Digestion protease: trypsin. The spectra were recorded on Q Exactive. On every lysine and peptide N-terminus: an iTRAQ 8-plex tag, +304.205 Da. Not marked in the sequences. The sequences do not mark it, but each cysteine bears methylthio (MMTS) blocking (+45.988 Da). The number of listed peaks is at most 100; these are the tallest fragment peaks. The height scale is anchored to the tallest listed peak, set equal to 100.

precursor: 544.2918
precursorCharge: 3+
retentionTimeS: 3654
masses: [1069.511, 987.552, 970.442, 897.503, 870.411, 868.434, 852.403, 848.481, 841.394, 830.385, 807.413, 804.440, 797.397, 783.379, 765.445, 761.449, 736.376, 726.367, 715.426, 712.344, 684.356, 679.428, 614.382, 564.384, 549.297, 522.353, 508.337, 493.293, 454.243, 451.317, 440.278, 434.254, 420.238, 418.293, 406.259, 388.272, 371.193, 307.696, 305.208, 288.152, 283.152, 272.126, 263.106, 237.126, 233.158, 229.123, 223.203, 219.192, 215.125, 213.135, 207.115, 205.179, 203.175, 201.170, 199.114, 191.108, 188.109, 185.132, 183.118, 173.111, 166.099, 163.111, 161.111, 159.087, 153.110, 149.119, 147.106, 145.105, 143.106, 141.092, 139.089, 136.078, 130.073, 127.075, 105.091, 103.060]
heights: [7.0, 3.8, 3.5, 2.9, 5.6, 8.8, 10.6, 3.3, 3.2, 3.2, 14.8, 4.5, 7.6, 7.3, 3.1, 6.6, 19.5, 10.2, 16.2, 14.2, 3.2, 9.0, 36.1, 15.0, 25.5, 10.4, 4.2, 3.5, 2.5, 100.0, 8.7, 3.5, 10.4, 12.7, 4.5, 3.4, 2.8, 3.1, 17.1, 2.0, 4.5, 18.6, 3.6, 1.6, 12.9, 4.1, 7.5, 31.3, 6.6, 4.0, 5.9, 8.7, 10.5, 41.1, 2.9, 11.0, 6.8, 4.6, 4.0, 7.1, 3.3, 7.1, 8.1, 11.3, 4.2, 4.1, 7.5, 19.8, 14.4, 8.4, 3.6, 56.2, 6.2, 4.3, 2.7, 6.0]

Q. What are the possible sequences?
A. DEYASFYK (very high, 99%)

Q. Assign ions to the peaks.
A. 451.32: y1 +K, 614.38: y2 +Y, 307.70: y2 2+, 761.45: y3 +F, 848.48: y4 +S, 420.24: b1 +D, 712.34: b3 +EY, 783.38: b4 +A, 870.41: b5 +S, 852.40: b5-H2O, 684.36: a3, 136.08: Y immonium

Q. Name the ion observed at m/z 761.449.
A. That's y3 at m/z 761.449, in other words the last 3 residues (FYK), charge 1+.

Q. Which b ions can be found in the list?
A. b1, b3, b4 and b5.